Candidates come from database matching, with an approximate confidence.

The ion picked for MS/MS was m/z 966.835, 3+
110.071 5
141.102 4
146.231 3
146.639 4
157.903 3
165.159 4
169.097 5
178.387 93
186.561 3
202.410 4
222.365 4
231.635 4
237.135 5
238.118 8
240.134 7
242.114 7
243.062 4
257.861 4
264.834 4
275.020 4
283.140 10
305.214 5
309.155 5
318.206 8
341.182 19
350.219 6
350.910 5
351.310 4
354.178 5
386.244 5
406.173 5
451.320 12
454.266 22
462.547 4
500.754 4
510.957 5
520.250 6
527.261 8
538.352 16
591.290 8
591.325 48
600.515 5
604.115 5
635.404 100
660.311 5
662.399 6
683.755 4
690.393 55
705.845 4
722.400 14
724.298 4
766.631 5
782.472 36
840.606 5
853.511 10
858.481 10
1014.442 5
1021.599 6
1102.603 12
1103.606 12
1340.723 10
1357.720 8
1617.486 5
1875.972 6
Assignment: [+42.0106]-AQVLHVPAPFPGTPGQAS[+79.9663]PAAFPSK[+304.2071]
Confidence in the match: 99%
PTMs: acetylation on the N-terminus, phosphorylation on S18 and a TMTpro tag on K25
Molecular formula: C125[13C]7H202N31[15N]2O38P
Monoisotopic mass: 2897.4802 Da
Explained intensity: 63%
Bonds covered: 14 of 24
Organism: Mus musculus
Observed mass: 2897.483 Da
Stretches of unproven order: A1-Q2, P7-A8, P9-F10, P11-T13, P14-S18, P19-A20
Assignments: 451.320 (y1 +K[+304.2071]) | 538.352 (y2 +S) | 635.404 (y3 +P) | 318.206 (y3++) | 782.472 (y4 +F) | 853.511 (y5 +A) | 1021.599 (y7 +PA) | 242.114 (b2 +[+42.0106]-AQ) | 341.182 (b3 +V) | 454.266 (b4 +L) | 591.325 (b5 +H) | 690.393 (b6 +V) | 858.481 (b8 +PA) | 1102.603 (b10 +PF) | 1357.720 (b13 +PGT) | 722.400 (y12-H3PO4++) | 662.399 (a6) | 141.102 (internal PA-CO) | 169.097 (internal PA) | 237.135 (internal HV) | 240.134 (internal PAA) | 283.140 (internal PGQ) | 350.219 (internal VLH) | 354.178 (internal PGQA) | 110.071 (Imm-H) | 305.214 (intact tag) | 1103.606 (b10 isotope)

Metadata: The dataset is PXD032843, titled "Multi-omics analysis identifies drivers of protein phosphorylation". Sample from Mus musculus. Conditions of this sample: strain: Collaborative Cross strains (mixed in multiplex); material: kidney; treatment: fasted 6 hours; extract: Fe-NTA phosphopeptide enrichment; multiplexed samples: male and female mice of 58 Collaborative Cross strains plus pooled reference. Peptides were generated by digestion with Lys-C. Frag. method: HCD.